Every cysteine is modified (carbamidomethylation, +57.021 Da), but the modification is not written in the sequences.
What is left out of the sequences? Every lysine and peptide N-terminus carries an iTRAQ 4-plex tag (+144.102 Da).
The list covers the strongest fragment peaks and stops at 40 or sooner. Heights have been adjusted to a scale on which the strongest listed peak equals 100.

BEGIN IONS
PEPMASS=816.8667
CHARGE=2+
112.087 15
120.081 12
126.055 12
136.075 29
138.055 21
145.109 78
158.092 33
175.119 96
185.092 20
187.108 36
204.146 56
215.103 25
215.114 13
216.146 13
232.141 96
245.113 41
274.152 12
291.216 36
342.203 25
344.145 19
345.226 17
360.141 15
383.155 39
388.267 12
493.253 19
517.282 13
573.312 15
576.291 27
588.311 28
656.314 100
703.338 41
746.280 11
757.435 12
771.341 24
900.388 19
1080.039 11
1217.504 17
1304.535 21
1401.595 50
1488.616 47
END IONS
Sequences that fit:
  SPSSTEEDYFGNR	99%
Modifications: only the fixed ones; Chemical formula: C66[13C]3H101N18[15N]O27; Calculated mass: 1631.7185 Da; Mass error: +0.2 ppm; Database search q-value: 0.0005; From protein: 4930432K09Rik protein (Prr27, Q3SYJ2); Location: 27-39; Protein's organism: Mus musculus; Measured neutral mass: 1631.719 Da
Interpreted peaks:
- 656.314: y5
- 175.119: y1
- 232.141: b1
- 145.109: tag ion
- 204.146: a1
- 1401.595: y12
- 158.092: y1-NH3
- 136.075: Y immonium
- 771.341: y6
- 1304.535: y11
- 185.092: internal PS
- 493.253: y4
- 900.388: y7
- 1217.504: y10
- 112.087: R-NH3 immonium
- 360.141: internal TEE
- 120.081: F immonium

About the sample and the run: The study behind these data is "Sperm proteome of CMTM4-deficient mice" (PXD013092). Sample organism: Mus musculus. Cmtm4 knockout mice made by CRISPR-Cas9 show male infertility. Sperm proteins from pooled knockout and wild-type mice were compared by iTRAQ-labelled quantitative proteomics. Experimental condition: material: sperm; itraq mix: Cmtm4 knockout and wild type. The proteins underwent trypsin digestion. MS/MS acquired on Q Exactive.